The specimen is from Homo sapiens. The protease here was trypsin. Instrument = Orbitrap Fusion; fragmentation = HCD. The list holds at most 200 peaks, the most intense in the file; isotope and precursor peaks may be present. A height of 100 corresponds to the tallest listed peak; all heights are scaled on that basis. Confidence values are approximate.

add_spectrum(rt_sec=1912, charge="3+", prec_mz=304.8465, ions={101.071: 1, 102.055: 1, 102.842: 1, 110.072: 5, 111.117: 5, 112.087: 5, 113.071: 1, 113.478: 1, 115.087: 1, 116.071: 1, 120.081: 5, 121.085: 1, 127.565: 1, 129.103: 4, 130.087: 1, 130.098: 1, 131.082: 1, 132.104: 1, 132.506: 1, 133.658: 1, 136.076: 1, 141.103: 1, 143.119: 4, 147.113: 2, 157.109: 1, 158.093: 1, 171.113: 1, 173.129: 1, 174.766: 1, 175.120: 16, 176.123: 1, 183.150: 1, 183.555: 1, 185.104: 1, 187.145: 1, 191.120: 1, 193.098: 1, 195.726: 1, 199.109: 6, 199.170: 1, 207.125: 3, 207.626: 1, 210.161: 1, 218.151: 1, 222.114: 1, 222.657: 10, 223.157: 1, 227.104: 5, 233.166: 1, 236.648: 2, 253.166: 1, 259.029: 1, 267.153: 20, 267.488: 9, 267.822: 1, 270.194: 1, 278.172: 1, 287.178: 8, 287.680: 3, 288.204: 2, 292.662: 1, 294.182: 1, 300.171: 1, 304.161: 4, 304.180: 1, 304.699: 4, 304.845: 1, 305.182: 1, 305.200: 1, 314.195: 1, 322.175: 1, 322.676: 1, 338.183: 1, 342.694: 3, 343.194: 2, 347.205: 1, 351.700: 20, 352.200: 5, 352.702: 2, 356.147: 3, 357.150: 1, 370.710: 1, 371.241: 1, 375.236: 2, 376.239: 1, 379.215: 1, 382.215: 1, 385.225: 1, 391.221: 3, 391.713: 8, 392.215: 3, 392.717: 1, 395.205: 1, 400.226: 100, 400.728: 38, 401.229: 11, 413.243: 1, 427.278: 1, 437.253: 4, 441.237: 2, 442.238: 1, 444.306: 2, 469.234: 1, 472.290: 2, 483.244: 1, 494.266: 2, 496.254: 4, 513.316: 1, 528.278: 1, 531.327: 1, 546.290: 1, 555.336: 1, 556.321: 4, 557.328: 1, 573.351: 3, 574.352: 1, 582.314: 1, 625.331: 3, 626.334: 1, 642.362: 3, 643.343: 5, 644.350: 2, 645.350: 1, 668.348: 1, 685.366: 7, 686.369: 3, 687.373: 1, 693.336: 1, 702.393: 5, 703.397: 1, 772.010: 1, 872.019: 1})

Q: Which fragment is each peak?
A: 175.120 (y1); 444.306 (y3); 222.657 (y3 2+); 573.351 (y4); 287.178 (y4 2+); 702.393 (y5); 351.700 (y5 2+); 400.226 (y6 2+); 267.153 (y6 3+); 469.234 (b4); 582.314 (b5); 157.109 (y1-H2O); 158.093 (y1-NH3); 314.195 (y2-NH3); 427.278 (y3-NH3); 555.336 (y4-H2O); 556.321 (y4-NH3); 278.172 (y4-H2O 2+); 685.366 (y5-NH3); 342.694 (y5-H2O 2+); 391.221 (y6-H2O 2+); 391.713 (y6-NH3 2+); 322.175 (b3-H2O); 183.150 (a2); 441.237 (a4); 199.109 (PE-CO internal); 227.104 (PE internal); 270.194 (IR internal); 356.147 (PEE internal); 528.278 (EEIR internal); 625.331 (PEEIR internal); 102.055 (imm(E)); 112.087 (imm(R-NH3)); 176.123 (y1 iso1); 223.157 (y3 2+ iso1); 267.488 (y6 3+ iso1); 267.822 (y6 3+ iso2); 287.680 (y4 2+ iso1); 343.194 (y5-H2O 2+ iso1); 352.200 (y5 2+ iso1); 352.702 (y5 2+ iso2); 357.150 (PEE internal iso1); 392.215 (y6-NH3 2+ iso1); 392.717 (y6-NH3 2+ iso2); 400.728 (y6 2+ iso1); 401.229 (y6 2+ iso2); 442.238 (a4 iso1); 557.328 (y4-NH3 iso1); 574.352 (y4 iso1); 626.334 (PEEIR internal iso1); 686.369 (y5-NH3 iso1); 687.373 (y5-NH3 iso2); 703.397 (y5 iso1)

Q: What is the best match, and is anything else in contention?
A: LPEEIRR (very likely, 95%)